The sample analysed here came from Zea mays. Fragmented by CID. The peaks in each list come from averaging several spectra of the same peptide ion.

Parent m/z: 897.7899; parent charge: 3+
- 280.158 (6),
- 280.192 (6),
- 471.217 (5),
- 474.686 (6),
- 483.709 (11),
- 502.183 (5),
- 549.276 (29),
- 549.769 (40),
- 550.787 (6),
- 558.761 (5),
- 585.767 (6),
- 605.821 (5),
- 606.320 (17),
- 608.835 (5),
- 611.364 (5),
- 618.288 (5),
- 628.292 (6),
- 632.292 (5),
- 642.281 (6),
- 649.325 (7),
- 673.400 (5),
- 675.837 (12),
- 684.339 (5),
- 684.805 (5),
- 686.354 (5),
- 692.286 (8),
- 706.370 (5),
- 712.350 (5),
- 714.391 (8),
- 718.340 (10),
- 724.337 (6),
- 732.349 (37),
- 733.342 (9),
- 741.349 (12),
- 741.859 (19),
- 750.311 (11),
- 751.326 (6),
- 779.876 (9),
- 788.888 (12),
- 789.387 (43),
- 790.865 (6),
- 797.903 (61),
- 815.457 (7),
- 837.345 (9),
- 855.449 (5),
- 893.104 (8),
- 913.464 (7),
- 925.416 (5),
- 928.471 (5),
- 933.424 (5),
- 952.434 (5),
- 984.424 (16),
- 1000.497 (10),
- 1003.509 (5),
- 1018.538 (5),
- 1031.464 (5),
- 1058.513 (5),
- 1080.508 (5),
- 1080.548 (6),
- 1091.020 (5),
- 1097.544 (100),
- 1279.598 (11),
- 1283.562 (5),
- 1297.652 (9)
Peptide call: YKDDEVSFIPSISLPSNSLSFAFK
Match confidence: 90%
Formula: C125H187N27O39; Calculated mass: 2690.3479 Da; Residues whose order the peaks leave open: Y1-V6, P10-I12, N17-K24
Explained peaks: 483.709 = b(8)-H2O 2+ | 549.276 = b(9) 2+ | 605.821 = y(11) 2+ | 632.292 = b(11)-H2O 2+ | 649.325 = y(12) 2+ | 732.349 = b(13)-H2O 2+ | 741.349 = b(13) 2+ | 741.859 = b(13) 2+ isotope | 750.311 = b(6) | 751.326 = b(6) isotope | 788.888 = b(14)-H2O 2+ | 789.387 = b(14)-NH3 2+ | 797.903 = b(14) 2+ | 837.345 = b(7) | 913.464 = y(8) | 984.424 = b(8) | 1000.497 = y(9) | 1080.508 = b(9)-NH3 | 1080.548 = y(10)-NH3 | 1097.544 = b(9) | 1297.652 = y(12)